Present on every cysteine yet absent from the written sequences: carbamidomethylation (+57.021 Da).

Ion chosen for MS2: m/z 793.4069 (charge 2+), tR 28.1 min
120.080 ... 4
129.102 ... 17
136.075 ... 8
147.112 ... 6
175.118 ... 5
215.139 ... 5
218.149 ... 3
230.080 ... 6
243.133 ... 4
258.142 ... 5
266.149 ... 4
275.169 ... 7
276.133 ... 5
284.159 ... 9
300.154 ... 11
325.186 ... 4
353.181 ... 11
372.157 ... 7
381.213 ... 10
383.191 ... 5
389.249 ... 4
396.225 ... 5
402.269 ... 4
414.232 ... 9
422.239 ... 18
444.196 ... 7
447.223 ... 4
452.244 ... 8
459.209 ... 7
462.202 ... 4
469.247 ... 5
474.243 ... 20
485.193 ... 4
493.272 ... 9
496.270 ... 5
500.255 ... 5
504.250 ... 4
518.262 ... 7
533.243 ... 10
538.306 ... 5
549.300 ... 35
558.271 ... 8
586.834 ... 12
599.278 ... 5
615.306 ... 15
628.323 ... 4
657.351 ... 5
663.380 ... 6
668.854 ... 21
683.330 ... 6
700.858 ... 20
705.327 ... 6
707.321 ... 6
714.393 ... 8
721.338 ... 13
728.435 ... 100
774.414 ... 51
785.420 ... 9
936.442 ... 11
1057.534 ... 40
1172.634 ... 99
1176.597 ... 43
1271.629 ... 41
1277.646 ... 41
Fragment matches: y1+ 147.11 | y2+ 218.15 | y3+ 381.21 | y4+ 452.24 | y5+ 615.31 | y6+ 714.39 | y9+ 1057.53 | y11+ 1271.63 | b4+ 414.23 | y1-H2O+ 129.10 | b4-H2O+ 396.23 | immonium Y 136.08
Assignment: DAKVDTELVYAYAK 90%
Molecular formula: C72H112N16O24
Theoretical neutral mass: 1584.8035 Da
Precursor error: -2.7 ppm
Intensity explained: 19%
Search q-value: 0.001

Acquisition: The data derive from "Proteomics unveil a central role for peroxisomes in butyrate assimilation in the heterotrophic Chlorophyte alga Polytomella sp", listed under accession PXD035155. Sample organism: Polytomella sp. SAG 198.80. The study asks which metabolic pathways let the non-photosynthetic green alga Polytomella sp. assimilate butyrate, a volatile fatty acid found in dark fermentation effluents. Cells were grown on acetate or butyrate at 1 gC/L, sampled in exponential phase and compared by label-free quantitative proteomics, with three biological replicates per carbon source. Sample details: strain: SAG 198.80; material: cells; medium: HBP medium with butyrate (1 gC/L); time: exponential growth phase. The digesting enzyme was trypsin. Acquisition instrument: Q Exactive HF.